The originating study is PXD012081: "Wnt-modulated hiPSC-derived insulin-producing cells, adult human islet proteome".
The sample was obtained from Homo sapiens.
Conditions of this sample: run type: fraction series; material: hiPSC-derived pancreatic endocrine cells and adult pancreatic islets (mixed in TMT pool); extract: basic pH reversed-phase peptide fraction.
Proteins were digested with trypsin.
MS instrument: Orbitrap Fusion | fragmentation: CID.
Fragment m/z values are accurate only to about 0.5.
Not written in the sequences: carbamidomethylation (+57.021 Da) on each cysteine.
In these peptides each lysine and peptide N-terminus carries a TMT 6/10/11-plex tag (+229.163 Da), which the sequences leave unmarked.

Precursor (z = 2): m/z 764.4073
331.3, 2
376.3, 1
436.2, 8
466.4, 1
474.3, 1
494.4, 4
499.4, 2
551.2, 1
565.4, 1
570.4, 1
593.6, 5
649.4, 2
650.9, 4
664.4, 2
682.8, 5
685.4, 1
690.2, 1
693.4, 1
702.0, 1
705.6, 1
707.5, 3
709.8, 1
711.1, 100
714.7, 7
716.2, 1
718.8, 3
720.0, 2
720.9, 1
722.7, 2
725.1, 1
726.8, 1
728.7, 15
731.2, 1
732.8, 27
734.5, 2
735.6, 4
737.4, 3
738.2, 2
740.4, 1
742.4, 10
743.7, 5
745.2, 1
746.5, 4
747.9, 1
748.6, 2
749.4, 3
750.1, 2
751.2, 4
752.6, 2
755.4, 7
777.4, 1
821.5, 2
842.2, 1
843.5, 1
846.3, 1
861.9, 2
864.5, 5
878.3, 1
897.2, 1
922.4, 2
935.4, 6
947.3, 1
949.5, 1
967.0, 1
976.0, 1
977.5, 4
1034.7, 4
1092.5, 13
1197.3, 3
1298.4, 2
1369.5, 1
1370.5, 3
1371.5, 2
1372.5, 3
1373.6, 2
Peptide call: TYVGTLLDCTR - high
Chemical formula: C63[13C]4H111N16[15N]O21S | Calculated mass: 1526.7966 Da | Intensity explained: 16% | Cleavages seen: 6 of 10 | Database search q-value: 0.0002 | Species: Homo sapiens | Order not shown by the fragments: T1-Y2, G4-T5, C9-R11
Annotated peaks:
| m/z | ion |
|---|---|
| 436.2 | y3 |
| 494.4 | b2 |
| 751.2 | b5 |
| 755.4 | p-H2O 2+ |
| 864.5 | b6 |
| 935.4 | y8 |
| 977.5 | b7 |
| 1092.5 | b8 |